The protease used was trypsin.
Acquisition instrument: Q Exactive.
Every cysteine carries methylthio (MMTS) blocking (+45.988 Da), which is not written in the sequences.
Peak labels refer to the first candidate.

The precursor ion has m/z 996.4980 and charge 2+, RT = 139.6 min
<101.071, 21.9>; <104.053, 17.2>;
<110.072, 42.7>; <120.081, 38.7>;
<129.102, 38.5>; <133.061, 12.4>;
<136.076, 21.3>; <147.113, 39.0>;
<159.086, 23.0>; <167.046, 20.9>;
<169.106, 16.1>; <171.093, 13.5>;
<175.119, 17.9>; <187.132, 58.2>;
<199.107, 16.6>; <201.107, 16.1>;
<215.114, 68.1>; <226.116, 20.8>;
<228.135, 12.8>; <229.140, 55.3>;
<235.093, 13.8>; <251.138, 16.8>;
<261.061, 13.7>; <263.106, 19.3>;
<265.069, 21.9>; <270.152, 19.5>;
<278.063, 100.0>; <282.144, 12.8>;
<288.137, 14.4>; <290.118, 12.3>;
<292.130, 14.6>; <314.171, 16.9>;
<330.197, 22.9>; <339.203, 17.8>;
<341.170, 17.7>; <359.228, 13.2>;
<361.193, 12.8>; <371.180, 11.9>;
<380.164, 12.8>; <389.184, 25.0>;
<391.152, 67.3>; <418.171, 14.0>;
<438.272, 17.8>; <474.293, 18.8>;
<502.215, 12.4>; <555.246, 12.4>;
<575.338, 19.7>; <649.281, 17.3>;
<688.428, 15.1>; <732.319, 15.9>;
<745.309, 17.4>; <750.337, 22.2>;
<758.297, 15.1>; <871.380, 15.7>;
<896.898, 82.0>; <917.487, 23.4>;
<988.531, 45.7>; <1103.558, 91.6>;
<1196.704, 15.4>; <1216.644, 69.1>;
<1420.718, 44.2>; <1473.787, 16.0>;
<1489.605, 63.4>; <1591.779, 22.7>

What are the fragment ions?
147.113 y1 +K
474.293 y4 +DVL
575.338 y5 +T
688.428 y6 +L
917.487 y8 +ND
988.531 y9 +A
1103.558 y10 +D
1216.644 y11 +I
1420.718 y13 +GF
1591.779 y15 +GN
314.171 b3 +VDV
129.102 y1-18
555.246 b6-17
120.081 imm(F)

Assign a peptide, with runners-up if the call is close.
{"VDVSGNGFIDANDLTDVLK": "99%"}